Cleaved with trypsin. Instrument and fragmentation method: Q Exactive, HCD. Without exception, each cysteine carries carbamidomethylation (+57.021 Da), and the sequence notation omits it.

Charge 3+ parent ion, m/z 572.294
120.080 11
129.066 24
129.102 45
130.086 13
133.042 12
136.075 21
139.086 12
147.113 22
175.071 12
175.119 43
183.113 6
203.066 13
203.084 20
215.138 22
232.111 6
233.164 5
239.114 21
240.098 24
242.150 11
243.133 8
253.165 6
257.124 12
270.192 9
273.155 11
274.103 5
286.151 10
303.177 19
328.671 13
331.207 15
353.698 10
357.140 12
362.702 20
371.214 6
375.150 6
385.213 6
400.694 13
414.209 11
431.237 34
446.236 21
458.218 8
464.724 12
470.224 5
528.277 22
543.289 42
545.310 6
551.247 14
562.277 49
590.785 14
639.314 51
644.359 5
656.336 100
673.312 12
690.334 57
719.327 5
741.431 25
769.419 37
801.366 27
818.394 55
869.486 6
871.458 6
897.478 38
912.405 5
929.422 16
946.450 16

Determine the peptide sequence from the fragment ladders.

Precursor neutral mass is 1713.860 Da (m/z 572.294, charge state 3+).

y ladder, read from the C-terminal end, beginning with water plus a proton (19.018):
y1 175.119: +156.101 = R
y2 303.177: +128.058 = Q
y3 431.237: +128.060 = Q
y4 562.277: +131.040 = M
y5 690.334: +128.057 = Q
y6 818.394: +128.060 = Q
y7 946.450: +128.056 = Q
Difference between MH+ and the last y ion: 768.42 = a stretch that the mass alone does not identify

b ladder (N-terminus first), start = proton (1.007):
b2 270.192: +269.185 = maybe L/I + R; order not shown
b4 528.277: +258.085 = a gap consistent with E + E
b5 656.336: +128.059 = Q
b6 769.419: +113.083 = L/I
b7 897.478: +128.059 = Q

These steps get as far as (269.185 Da)(258.085 Da)QLQQQMQQR, leaving the gaps open. L is written for L/I.

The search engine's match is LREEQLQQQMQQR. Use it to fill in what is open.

- LR: calculated 269.185, observed 269.185
- EE: calculated 258.085, observed 258.085
Total: 1713.858 Da calculated, 1713.860 Da from the precursor.

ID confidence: 99%
Ions assigned:
- y1, 175.119
- internal-QL, 242.150
- b2-NH3, 253.165
- internal-QQ, 257.124
- b2, 270.192
- y2-NH3, 286.151
- y2, 303.177
- b5(2+), 328.671
- b6(2+), 385.213
- y3-NH3, 414.209
- y3, 431.237
- b4, 528.277
- y4, 562.277
- b5-NH3, 639.314
- b5, 656.336
- y5-NH3, 673.312
- y5, 690.334
- b6, 769.419
- y6-NH3, 801.366
- y6, 818.394
- a7, 869.486
- b7, 897.478
- y7-NH3, 929.422
- y7, 946.450